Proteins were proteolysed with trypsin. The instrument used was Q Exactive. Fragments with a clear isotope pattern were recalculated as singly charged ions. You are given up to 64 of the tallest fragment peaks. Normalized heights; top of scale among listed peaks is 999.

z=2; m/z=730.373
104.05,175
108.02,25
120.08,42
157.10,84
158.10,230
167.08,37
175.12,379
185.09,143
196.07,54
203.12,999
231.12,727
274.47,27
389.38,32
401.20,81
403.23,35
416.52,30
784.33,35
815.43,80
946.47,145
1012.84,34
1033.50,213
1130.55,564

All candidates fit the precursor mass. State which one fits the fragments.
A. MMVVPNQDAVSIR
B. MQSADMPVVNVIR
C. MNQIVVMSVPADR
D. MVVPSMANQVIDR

Candidate D. Matched b and y fragment ions: 1 for A, 1 for B, 1 for C and 7 for D.

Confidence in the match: 0.99
Peak labels: 104.05 (imm(M)) | 157.10 (internal PS-CO) | 167.08 (internal PS-H2O) | 175.12 (y1) | 185.09 (internal PS) | 203.12 (a2) | 231.12 (b2) | 403.23 (y3) | 815.43 (y7) | 946.47 (y8) | 1033.50 (y9) | 1130.55 (y10)